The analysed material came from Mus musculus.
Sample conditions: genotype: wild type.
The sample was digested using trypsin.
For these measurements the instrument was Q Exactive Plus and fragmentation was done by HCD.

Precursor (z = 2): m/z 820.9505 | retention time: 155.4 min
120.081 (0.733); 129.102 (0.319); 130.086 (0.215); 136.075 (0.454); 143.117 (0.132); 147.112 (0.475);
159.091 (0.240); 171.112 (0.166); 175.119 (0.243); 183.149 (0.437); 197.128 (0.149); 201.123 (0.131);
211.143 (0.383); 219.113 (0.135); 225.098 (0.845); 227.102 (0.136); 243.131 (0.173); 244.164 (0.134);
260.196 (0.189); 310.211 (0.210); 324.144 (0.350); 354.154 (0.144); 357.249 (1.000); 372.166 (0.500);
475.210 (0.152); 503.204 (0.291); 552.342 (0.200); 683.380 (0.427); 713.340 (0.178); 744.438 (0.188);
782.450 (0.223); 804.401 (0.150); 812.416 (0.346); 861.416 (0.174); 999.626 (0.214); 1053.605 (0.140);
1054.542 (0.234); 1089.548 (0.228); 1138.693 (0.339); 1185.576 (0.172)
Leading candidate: HSFMPIVLEMVPLK
Certainty: 0.99
Close rivals: none
Formula: C77H125N17O18S2 | Precursor mass error: +2.1 ppm | Explained intensity: 70% | Cleavages seen: 10 of 13 | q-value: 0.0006 | Specificity: one end was not made by the enzyme
Fragment matches: 120.081: imm F; 129.102: y1-H2O; 130.086: y1-NH3; 147.112: y1; 183.149: int(PI-CO); 197.128: int(VP); 211.143: int(PI); 225.098: b2; 243.131: int(LE); 260.196: y2; 310.211: int(PIV); 354.154: b3-H2O; 357.249: y3; 372.166: b3; 475.210: a4; 503.204: b4; 552.342: int(PIVLE); 683.380: int(PIVLEM); 713.340: b6; 812.416: b7; 1054.542: b9; 1138.693: y10; 1185.576: b10